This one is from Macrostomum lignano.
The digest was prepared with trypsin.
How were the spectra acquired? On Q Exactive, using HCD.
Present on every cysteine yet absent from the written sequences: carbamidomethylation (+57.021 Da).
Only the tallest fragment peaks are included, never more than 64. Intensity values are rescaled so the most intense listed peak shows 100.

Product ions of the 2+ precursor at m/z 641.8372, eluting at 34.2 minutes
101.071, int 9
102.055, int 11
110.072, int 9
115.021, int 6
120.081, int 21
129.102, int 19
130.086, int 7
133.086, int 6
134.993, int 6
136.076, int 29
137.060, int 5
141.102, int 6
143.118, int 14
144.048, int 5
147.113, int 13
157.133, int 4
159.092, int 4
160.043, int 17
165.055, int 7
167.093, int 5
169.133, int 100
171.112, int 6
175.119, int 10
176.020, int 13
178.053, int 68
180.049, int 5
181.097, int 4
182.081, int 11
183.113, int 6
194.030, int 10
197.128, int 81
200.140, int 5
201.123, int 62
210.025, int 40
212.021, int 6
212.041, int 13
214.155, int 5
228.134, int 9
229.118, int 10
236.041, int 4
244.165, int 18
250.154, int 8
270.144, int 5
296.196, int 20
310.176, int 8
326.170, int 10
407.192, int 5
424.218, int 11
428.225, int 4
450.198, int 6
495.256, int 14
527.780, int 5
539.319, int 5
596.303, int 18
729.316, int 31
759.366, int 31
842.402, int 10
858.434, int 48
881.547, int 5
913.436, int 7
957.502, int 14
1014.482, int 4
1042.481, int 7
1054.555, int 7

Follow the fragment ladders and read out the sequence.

The uncharged mass of the precursor at m/z 641.8372 (2+) is 1281.660 Da.

y ladder from the C-terminus, baseline water + proton = 19.018:
y1 147.113: +128.095 = K
y2 310.176: +163.063 = Y
y3 424.218: +114.042 = N
y4 495.256: +71.038 = A
y5 596.303: +101.047 = T
y6 759.366: +163.063 = Y
y7 858.434: +99.068 = V
y8 957.502: +99.068 = V
y9 1054.555: +97.053 = P
Gap between the last y ion and the whole peptide (MH+): 228.11 = a gap (could be D + L/I, or E + V, or M + P, in either order)

The b ladder begins at 1.007 (a proton) and is read from the N-terminus:
b2 229.118: +228.111 = a gap (could be D + L/I, or E + V, or M + P, in either order)
b3 326.170: +97.052 = P

What the steps support is [228.111 Da]PVVYTANYK; they leave the rest open.

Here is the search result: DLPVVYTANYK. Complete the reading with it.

228.111: DL, 228.111 by calculation
The peptide's calculated mass is 1281.661 Da.

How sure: 99%
Peaks accounted for: {"y1": 147.113, "y2": 310.176, "y3": 424.218, "y4": 495.256, "y5": 596.303, "y6": 759.366, "y7": 858.434, "y8": 957.502, "y9": 1054.555, "y9++": 527.780, "b2": 229.118, "b3": 326.170, "y1-H2O": 129.102, "y1-NH3": 130.086, "y3-NH3": 407.192, "a2": 201.123, "int PVV": 296.196, "int YTAN": 450.198, "imm(Y)": 136.076}